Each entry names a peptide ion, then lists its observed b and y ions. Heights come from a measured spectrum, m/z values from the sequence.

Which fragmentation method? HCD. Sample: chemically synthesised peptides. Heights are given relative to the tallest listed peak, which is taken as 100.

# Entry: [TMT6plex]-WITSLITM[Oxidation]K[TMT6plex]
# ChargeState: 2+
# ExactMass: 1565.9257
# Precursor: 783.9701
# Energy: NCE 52
376.276|21%[y1] 416.250|100%[b1] 529.334|35%[b2] 630.381|27%[b3] 717.413|28%[b4] 830.497|7%[b5] 943.581|2%[b6]

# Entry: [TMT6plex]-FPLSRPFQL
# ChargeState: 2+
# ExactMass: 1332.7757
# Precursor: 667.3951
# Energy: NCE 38
132.102|2%[y1] 260.160|9%[y2] 377.239|100%[b1] 415.758|19%[b5++] 464.284|3%[b6++] 474.291|4%[b2] 479.279|1%[y8++] 504.282|13%[y4]
537.819|4%[b7++] 587.375|20%[b3] 601.848|7%[b8++] 660.383|2%[y5] 674.407|9%[b4] 747.415|5%[y6] 830.509|2%[b5] 860.499|4%[y7]
957.552|70%[y8]

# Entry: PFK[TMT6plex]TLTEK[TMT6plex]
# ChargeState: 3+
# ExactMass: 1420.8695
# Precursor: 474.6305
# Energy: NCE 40
245.128|23%[b2] 301.697|41%[b3++] 352.221|10%[b4++] 376.276|81%[y1] 505.318|56%[y2] 589.381|23%[y6++] 602.386|8%[b3] 606.366|100%[y3]
662.916|9%[y7++] 703.434|3%[b4] 719.450|18%[y4] 820.498|10%[y5]

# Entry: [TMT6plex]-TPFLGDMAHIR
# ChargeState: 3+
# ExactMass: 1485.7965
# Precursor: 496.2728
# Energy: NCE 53
175.119|23%[y1] 213.135|5%[y3++] 288.203|12%[y2] 331.218|100%[b1] 425.262|6%[y3] 428.271|2%[b2] 496.299|7%[y4] 575.339|16%[b3]
627.340|5%[y5] 799.388|2%[y7]

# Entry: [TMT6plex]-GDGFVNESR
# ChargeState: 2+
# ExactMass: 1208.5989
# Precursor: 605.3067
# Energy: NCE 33
175.119|29%[y1] 262.151|100%[y2] 287.192|4%[b1] 391.194|2%[y3] 402.219|46%[b2] 459.240|6%[b3] 505.237|3%[y4] 604.305|4%[y5]
606.308|51%[b4] 705.377|24%[b5] 751.373|1%[y6] 808.395|33%[y7] 819.420|16%[b6] 923.422|3%[y8] 948.462|38%[b7] 1035.495|10%[b8]

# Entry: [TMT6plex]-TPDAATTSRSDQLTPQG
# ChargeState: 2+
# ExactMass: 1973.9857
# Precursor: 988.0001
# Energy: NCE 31
301.151|77%[y3] 331.218|100%[b1] 402.198|8%[y4] 543.298|62%[b3] 666.833|62%[b11++] 685.372|8%[b5] 730.863|8%[b12++] 787.405|15%[b13++]
837.928|46%[b14++] 950.484|23%[b16++] 1332.659|8%[b11] 1432.703|31%[y14] 1644.782|38%[y16] 1674.850|8%[b14]